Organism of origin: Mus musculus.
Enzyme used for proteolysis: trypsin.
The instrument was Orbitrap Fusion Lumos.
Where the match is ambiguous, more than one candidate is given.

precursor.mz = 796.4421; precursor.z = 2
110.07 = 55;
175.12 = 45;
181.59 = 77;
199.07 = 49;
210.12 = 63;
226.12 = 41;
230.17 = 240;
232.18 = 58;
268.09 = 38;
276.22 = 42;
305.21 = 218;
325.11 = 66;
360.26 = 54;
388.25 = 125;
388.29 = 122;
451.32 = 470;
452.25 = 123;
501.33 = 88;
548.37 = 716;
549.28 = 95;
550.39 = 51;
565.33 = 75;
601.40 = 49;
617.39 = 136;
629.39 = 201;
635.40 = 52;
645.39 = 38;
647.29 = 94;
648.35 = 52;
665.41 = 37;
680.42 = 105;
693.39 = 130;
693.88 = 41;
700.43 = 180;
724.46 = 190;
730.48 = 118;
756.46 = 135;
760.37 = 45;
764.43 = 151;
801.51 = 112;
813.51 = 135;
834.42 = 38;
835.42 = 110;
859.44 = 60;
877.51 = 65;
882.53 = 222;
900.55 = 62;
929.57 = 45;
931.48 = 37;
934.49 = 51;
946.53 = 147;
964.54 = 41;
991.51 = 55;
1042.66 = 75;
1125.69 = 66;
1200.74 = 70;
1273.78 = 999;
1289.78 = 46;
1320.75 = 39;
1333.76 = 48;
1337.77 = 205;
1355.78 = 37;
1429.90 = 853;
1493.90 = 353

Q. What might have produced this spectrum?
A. (tmtpro)-M(ox)LQAIS(ph)PK(tmtpro), 0.95; alternatively (tmtpro)-M(ox)LQALS(ph)PK(tmtpro), 0.05
These differ only by I and L, which have the same mass.

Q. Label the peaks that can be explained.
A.
305.21	intact tag
451.32	y1+
452.25	b1+
501.33	b2-CH4SO+
548.37	y2+
565.33	b2+
617.39	y3-H3PO4+
629.39	b3-CH4SO+
693.39	b3+
700.43	b4-CH4SO+
730.48	y4-H3PO4+
764.43	b4+
801.51	y5-H3PO4+
813.51	b5-CH4SO+
877.51	b5+
929.57	y6-H3PO4+
946.53	b6-H3PO4+
1042.66	y7-H3PO4+